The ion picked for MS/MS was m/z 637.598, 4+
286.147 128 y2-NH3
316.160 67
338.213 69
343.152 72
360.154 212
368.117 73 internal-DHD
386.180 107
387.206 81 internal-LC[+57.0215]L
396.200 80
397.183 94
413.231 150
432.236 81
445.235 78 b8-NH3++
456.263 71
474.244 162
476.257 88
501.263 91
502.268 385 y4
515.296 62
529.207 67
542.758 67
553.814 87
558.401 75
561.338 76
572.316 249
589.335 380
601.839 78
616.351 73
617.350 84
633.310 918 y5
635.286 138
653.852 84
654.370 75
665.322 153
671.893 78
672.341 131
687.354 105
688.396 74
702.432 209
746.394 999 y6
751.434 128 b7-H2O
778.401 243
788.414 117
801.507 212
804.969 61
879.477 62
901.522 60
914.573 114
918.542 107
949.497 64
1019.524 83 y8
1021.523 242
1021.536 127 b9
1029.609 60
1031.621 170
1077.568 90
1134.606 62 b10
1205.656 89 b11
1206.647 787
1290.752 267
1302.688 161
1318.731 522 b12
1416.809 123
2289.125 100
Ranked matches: {"LKDALLDHDLALPLC[+57.0215]LLMAQQR": "90%"}
Mods: carbamidomethylation on C15; Cleavages seen: 8 of 21; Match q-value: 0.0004

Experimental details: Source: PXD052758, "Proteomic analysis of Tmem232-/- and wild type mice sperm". Source species: Mus musculus. Conditions of this sample: material: sperm from caudal epididymis; time: 8 weeks old; multiplexed genotypes: Tmem232 knockout and wild type. enzyme=trypsin. Mass spectrometer: timsTOF Pro. Charge deconvolution was applied to those fragments whose charge was readable.